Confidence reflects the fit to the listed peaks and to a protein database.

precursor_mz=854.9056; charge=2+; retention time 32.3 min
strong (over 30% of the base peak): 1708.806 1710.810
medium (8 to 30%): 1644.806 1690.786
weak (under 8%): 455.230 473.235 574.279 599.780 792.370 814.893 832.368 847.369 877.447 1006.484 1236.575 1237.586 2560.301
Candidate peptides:
- KNTETEEEEM[Oxidation]LLAR - 0.45
- KNTETEEEEM[Oxidation]ILAR - 0.45
The I/L forms fit the peaks equally well.
Marked peaks, taking the likeliest candidate: 473.235 b4+, 574.279 b5+, 832.368 b7+, 877.447 y7+, 1006.484 y8+, 1236.575 y10+, 1708.806 parent+

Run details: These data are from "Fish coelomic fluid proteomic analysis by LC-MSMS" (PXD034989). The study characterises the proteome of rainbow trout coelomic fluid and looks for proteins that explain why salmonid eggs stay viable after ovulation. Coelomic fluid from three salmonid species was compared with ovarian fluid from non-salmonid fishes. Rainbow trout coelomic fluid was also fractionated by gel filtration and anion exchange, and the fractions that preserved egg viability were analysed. Enzyme: trypsin. MS used: timsTOF Pro.